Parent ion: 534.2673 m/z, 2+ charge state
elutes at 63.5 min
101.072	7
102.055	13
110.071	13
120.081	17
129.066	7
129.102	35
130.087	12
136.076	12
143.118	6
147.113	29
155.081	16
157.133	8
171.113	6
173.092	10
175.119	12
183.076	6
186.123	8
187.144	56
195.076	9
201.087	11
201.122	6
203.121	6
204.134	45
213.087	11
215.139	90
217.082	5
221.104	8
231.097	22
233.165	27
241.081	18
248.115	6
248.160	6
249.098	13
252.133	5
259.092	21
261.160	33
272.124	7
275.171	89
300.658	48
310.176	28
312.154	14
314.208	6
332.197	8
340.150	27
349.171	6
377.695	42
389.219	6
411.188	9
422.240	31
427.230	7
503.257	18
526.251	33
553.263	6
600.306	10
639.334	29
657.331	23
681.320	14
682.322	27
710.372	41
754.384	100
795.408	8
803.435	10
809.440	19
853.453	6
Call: EEVALSEYK
How sure: firm
Also possible: none
Modified residues: none; Mass error: +1.7 ppm; Matched intensity: 27%; Bonds covered: 6 of 8; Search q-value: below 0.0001; From protein: Microtubule-associated protein 2 (MAP2, P11137); Position in protein: 1357-1365; Precursor neutral mass: 1066.520 Da; Order not shown by the fragments: S6-E7
Identified fragments:
101.072	7 ?
102.055	13 a1
110.071	13 ?
120.081	17 ?
129.066	7 ?
129.102	35 y1-H2O
130.087	12 y1-NH3
136.076	12 imm Y
143.118	6 ?
147.113	29 y1
155.081	16 ?
157.133	8 ?
171.113	6 ?
173.092	10 ?
175.119	12 ?
183.076	6 ?
186.123	8 ?
187.144	56 ?
195.076	9 ?
201.087	11 ?
201.122	6 ?
203.121	6 ?
204.134	45 ?
213.087	11 ?
215.139	90 ?
217.082	5 ?
221.104	8 ?
231.097	22 a2
233.165	27 ?
241.081	18 b2-H2O
248.115	6 ?
248.160	6 ?
249.098	13 ?
252.133	5 ?
259.092	21 b2
261.160	33 ?
272.124	7 ?
275.171	89 ?
300.658	48 ?
310.176	28 y2
312.154	14 ?
314.208	6 ?
332.197	8 ?
340.150	27 b3-H2O
349.171	6 ?
377.695	42 ?
389.219	6 ?
411.188	9 b4-H2O
422.240	31 ?
427.230	7 ?
503.257	18 ?
526.251	33 y4
553.263	6 ?
600.306	10 ?
639.334	29 y5
657.331	23 ?
681.320	14 ?
682.322	27 ?
710.372	41 y6
754.384	100 ?
795.408	8 ?
803.435	10 ?
809.440	19 y7
853.453	6 ?

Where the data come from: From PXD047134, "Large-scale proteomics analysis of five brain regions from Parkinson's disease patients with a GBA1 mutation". Species: Homo sapiens. Non-targeted proteomics of post-mortem brain tissue from Parkinson's disease patients with a GBA1 mutation, idiopathic Parkinson's disease patients and matched controls. The study asks how protein levels and pathways differ between these groups across five brain regions. Recorded for this sample: material: brain tissue; clinical group: idiopathic Parkinson's disease. Digestion of the proteins employed trypsin. Spectra from Q Exactive HF, fragmentation method HCD.